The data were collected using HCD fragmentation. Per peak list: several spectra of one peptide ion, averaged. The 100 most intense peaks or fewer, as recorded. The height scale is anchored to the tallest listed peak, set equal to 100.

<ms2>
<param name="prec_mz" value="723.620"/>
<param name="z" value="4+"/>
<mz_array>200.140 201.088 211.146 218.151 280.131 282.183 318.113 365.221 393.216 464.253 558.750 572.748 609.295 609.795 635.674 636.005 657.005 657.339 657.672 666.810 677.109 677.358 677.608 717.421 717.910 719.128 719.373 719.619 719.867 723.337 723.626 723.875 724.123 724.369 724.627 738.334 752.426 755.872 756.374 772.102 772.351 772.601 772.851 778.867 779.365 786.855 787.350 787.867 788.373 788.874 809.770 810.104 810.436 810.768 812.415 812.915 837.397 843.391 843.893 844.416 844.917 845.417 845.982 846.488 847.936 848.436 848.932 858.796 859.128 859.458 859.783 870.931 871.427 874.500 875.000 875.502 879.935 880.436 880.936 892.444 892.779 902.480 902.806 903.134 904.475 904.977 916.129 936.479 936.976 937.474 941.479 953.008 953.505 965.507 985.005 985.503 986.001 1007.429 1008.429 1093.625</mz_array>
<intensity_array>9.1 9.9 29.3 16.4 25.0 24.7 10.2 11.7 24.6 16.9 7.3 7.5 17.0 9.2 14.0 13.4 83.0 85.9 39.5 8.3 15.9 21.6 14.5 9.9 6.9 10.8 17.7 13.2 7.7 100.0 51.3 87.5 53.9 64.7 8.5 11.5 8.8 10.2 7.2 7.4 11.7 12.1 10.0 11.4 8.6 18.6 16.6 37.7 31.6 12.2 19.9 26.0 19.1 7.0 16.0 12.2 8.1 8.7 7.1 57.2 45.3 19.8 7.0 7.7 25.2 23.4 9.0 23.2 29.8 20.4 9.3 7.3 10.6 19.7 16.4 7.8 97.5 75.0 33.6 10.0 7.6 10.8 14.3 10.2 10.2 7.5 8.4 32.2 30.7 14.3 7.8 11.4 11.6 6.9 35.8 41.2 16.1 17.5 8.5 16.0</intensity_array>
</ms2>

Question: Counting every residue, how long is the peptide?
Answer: The peptide has 27 residues.

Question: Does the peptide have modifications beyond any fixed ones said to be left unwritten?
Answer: Modifications to report: none.

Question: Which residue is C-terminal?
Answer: Lysine (K).

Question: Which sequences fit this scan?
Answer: ADMFGDRVDHGGSINILTSHRPSPLAK [0.99]

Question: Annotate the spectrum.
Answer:
200.14  y(2)-H2O
218.15  y(2)
282.18  internal PLA
318.11  b(3)
572.75  b(10)^2+
677.11  y(25)^4+
677.36  y(25)^4+ 13C
677.61  y(25)^4+ 13C2
717.42  y(13)^2+
719.13  p-H2O^4+
719.37  p-NH3^4+
719.62  p-NH3^4+ 13C
719.87  p-NH3^4+ 13C2
723.63  p^4+
723.88  p^4+ 13C
724.12  p^4+ 13C2
724.37  p^4+ 13C3
752.43  y(21)^3+
786.86  b(15)^2+
787.35  b(15)^2+ 13C
809.77  y(23)^3+
810.10  y(23)^3+ 13C
810.44  y(23)^3+ 13C2
810.77  y(23)^3+ 13C3
843.39  b(16)^2+
843.89  b(16)^2+ 13C
845.98  y(16)^2+
846.49  y(16)^2+ 13C
858.80  y(24)^3+
859.13  y(24)^3+ 13C
859.46  y(24)^3+ 13C2
859.78  y(24)^3+ 13C3
874.50  y(17)^2+
875.00  y(17)^2+ 13C
875.50  y(17)^2+ 13C2
902.48  y(25)^3+
902.81  y(25)^3+ 13C
903.13  y(25)^3+ 13C2
1007.43  b(9)
1008.43  b(9) 13C
1093.63  y(10)